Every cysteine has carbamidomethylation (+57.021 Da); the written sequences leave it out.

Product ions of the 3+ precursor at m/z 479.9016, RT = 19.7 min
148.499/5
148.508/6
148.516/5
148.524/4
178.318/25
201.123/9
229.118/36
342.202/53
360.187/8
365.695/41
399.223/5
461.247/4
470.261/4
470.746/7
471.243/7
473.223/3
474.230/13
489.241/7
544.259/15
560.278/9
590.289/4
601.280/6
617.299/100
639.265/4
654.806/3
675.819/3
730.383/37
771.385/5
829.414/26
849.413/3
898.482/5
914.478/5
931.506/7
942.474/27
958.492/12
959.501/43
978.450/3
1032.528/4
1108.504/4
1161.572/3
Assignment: ASREELLESEM[Oxidation]K
Posterior probability: 0.90
Formula: C58H100N16O24S
Matched intensity: 9%
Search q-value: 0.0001
Measured neutral mass: 1436.683 Da
Marked peaks: 639.265 [y5]; 849.413 [z7]; 978.450 [z8]; 675.819 [z11^2+]; 461.247 [c4]; 590.289 [c5]; 1032.528 [c9]; 1161.572 [c10]; 654.806 [c11^2+]; 1108.504 [z9+H]; 474.230 [prec-NH3^3+]
Looks chimeric with: DLIGANNGGK [z=2] - 229.118 [b2]; 342.202 [b3]; 399.223 [b4]; 470.261 [b5]; 489.241 [y5]; 560.278 [y6]; 617.299 [y7]; 730.383 [y8]

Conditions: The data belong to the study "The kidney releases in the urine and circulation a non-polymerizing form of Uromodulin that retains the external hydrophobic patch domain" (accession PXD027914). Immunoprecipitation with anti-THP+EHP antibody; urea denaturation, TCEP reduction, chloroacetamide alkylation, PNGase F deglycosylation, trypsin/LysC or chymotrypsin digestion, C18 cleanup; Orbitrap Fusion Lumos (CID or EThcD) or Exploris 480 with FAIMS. Conditions of this sample: organism: Homo sapiens; method: Orbitrap Fusion Lumos, trypsin digest, EThcD. Enzymatic digestion was performed using trypsin. Fragmentation | EThcD.